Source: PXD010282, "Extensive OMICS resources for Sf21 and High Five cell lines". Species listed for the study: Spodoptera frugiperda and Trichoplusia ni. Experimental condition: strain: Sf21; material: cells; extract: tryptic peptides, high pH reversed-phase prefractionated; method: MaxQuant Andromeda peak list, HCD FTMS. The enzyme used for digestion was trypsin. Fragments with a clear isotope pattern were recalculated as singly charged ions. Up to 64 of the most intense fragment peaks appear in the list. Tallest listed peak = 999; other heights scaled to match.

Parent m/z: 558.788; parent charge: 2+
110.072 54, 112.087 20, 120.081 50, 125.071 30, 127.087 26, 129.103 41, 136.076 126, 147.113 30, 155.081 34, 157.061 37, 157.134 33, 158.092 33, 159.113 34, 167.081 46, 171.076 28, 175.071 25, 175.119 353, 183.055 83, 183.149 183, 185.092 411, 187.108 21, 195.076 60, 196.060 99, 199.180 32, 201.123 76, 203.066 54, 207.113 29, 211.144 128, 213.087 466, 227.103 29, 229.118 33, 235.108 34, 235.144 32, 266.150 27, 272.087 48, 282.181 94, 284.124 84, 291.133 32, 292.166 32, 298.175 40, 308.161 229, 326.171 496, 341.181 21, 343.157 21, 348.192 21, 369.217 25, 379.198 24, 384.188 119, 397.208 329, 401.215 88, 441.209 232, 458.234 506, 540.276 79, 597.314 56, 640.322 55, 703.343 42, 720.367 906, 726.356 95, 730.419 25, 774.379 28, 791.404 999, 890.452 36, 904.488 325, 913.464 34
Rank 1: DPLAYVGPER
Probability correct: 99%
Backbone bonds with an ion: 6 of 9; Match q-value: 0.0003; Order taken from the database: D1-P2, Y5-V6, P8-E9
Interpreted peaks:
imm R-17: 112.087
GP-28 internal: 127.087
imm Y: 136.076
GP internal: 155.081
y1-17: 158.092
y1: 175.119
PL-28 internal: 183.149
a2: 185.092
b2-18: 195.076
AY-28 internal: 207.113
PL internal: 211.144
b2: 213.087
PE internal: 227.103
AY internal: 235.108
PLA internal: 282.181
GPE internal: 284.124
a3: 298.175
b3-18: 308.161
b3: 326.171
LAY internal: 348.192
b4-18: 379.198
y3-17: 384.188
b4: 397.208
y3: 401.215
y4-17: 441.209
y4: 458.234
y5-17: 540.276
y6-17: 703.343
y6: 720.367
y7-17: 774.379
y7: 791.404
y8: 904.488